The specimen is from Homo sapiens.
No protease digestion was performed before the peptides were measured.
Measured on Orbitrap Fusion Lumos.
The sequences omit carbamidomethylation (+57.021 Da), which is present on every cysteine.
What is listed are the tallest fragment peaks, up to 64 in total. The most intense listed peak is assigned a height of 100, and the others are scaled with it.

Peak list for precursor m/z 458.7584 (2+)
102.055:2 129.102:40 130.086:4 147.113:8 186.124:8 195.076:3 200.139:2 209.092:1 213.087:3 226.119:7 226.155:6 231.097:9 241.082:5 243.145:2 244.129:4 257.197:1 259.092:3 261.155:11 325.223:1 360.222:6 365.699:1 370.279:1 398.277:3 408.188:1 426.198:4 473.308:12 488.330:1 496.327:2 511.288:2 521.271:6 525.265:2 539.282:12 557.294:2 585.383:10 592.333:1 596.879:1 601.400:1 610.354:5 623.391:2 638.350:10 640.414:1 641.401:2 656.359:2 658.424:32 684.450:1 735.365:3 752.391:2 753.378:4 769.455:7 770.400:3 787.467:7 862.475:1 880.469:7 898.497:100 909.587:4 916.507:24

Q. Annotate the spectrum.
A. 147.113 -> y1 | 261.155 -> y2 | 360.222 -> y3 | 473.308 -> y4 | 601.400 -> y5 | 658.424 -> y6 | 787.467 -> y7 | 259.092 -> b2 | 557.294 -> b5 | 656.359 -> b6 | 770.400 -> b7 | 129.102 -> y1-H2O | 130.086 -> y1-NH3 | 243.145 -> y2-H2O | 244.129 -> y2-NH3 | 641.401 -> y6-NH3 | 769.455 -> y7-H2O | 241.082 -> b2-H2O | 426.198 -> b4-H2O | 539.282 -> b5-H2O | 638.350 -> b6-H2O | 752.391 -> b7-H2O | 753.378 -> b7-NH3 | 102.055 -> a1 | 231.097 -> a2 | 916.507 -> parent | 398.277 -> internal GKLV

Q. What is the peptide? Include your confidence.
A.
1) EEGKLVNK | 0.99

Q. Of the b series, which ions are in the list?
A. b2, b5, b6 and b7.

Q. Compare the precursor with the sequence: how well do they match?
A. That is an error of -0.3 ppm, since the calculated m/z is 458.7585.

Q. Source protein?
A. NADH dehydrogenase [ubiquinone] 1 alpha subcomplex subunit 8 (NDUFA8, P51970), residues 58 to 65.

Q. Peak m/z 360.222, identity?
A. m/z 360.222 = y3; the last 3 residues (VNK), charge 1+.